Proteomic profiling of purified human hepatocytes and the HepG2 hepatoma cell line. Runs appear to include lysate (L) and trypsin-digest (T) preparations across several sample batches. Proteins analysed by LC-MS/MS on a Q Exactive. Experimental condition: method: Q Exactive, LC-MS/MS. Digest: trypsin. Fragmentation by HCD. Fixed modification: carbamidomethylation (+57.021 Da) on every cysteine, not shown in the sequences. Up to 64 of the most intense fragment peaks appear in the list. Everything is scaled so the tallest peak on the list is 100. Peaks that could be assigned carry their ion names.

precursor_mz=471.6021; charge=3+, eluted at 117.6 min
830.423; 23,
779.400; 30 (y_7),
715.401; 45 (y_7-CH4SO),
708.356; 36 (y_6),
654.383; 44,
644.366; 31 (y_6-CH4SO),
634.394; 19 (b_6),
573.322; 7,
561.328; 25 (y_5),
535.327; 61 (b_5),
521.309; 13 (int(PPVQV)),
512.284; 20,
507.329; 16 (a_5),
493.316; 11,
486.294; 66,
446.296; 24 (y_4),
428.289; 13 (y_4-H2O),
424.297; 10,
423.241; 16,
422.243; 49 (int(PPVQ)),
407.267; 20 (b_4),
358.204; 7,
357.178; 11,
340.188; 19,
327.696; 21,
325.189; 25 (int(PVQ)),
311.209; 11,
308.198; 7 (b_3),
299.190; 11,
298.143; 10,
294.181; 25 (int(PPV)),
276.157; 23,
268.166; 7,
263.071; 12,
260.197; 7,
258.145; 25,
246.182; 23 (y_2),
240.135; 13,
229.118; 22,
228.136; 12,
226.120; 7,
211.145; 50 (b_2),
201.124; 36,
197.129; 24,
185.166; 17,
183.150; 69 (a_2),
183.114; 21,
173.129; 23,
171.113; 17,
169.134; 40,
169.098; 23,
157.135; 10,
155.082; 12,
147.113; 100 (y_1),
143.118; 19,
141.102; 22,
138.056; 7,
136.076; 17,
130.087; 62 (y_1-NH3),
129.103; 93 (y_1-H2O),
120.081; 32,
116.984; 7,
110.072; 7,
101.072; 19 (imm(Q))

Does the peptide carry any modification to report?
Yes. On the peptide: oxidation on M8.

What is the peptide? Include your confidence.
#1 LPPVQVAM(+15.99)DSLVK, probability 0.99

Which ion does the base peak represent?
The identity of the m/z 147.113 peak is y_1: the last residue (K), charge 1+.

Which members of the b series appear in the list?
b2, b3, b4, b5 and b6.